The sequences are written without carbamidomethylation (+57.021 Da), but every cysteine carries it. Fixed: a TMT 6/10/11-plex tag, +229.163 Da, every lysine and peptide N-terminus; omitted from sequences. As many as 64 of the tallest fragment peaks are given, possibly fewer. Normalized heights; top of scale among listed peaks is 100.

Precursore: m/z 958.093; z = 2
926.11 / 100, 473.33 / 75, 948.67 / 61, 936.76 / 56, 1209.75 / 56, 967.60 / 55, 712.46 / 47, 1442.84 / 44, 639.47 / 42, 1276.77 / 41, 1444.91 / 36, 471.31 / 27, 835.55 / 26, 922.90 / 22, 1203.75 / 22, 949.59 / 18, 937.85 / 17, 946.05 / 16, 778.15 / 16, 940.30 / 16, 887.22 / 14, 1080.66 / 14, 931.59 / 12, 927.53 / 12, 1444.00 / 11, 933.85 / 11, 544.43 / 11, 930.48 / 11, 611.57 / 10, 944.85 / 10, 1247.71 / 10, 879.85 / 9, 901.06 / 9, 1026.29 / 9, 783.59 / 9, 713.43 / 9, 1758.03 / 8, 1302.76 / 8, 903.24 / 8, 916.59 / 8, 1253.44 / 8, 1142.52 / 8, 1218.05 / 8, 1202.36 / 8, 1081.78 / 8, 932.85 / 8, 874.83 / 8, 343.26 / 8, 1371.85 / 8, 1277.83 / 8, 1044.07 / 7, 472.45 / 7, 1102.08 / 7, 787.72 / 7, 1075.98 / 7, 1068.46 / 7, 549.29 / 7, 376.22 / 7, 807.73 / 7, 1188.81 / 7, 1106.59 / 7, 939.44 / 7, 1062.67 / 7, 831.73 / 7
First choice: LQPAPVIPSAPAAPK (prob. 99%)
Elemental formula: C84[13C]8H153N19[15N]2O22
Theoretical neutral mass: 1914.1708 Da
Share of listed intensity explained: 54%
Bonds covered: 10 of 14
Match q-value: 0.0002
Protein: Disintegrin and metalloproteinase domain-containing protein 17 (ADAM17, P78536)
Measured neutral mass: 1914.171 Da
Order not fixed by the main ion series: P3-A4, P5-V6, P8-S9, P11-A12
Annotation:
  473.33 y2+
  948.67 b7+
  967.60 y8+
  712.46 y5+
  1442.84 b13+
  639.47 b4+
  1276.77 y11+
  1444.91 y13+
  471.31 b2+
  835.55 b6+
  1203.75 b10+
  949.59 b7+ iso1
  778.15 y14-H2O++
  1080.66 y9+
  931.59 b7-NH3+
  1444.00 b13+ iso1
  544.43 y3+
  611.57 a4+
  783.59 y6+
  713.43 y5+ iso1
  1081.78 y9+ iso1
  343.26 b1+
  1371.85 b12+
  1277.83 y11+ iso1
  472.45 b2+ iso1
  376.22 y1+
  1062.67 y9-H2O+

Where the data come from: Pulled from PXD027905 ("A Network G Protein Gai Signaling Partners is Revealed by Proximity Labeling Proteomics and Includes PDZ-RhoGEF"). The sample was taken from Homo sapiens. Digestion protease: trypsin. MS2 spectra: CID, acquired on Orbitrap Fusion. Fragments were measured at unit resolution, so match them within 0.5 m/z.